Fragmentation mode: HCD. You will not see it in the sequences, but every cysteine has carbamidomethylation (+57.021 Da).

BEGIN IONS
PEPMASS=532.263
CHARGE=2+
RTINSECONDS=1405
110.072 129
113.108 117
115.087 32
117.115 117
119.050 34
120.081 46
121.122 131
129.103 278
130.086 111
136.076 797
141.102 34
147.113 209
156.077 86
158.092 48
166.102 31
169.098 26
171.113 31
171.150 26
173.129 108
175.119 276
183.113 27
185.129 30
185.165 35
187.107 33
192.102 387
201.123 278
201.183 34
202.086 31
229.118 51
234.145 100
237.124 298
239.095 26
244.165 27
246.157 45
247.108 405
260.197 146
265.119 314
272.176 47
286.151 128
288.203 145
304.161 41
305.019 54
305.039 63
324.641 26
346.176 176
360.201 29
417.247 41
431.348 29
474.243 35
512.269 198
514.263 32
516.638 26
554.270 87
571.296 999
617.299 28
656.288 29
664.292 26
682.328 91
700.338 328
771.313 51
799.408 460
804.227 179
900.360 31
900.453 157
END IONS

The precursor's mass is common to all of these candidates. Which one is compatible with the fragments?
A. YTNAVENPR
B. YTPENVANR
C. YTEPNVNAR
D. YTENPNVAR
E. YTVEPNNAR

Choice E (YTVEPNNAR).

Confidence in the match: 0.99
Annotated peaks: 175.119 -> y1; 246.157 -> y2; 360.201 -> y3; 474.243 -> y4; 571.296 -> y5; 286.151 -> y5++; 700.338 -> y6; 799.408 -> y7; 900.453 -> y8; 265.119 -> b2; 158.092 -> y1-NH3; 554.270 -> y5-NH3; 682.328 -> y6-H2O; 247.108 -> b2-H2O; 346.176 -> b3-H2O; 237.124 -> a2; 173.129 -> internal TV-CO; 183.113 -> internal TV-H2O; 201.123 -> internal TV; 229.118 -> internal VE; 136.076 -> immonium Y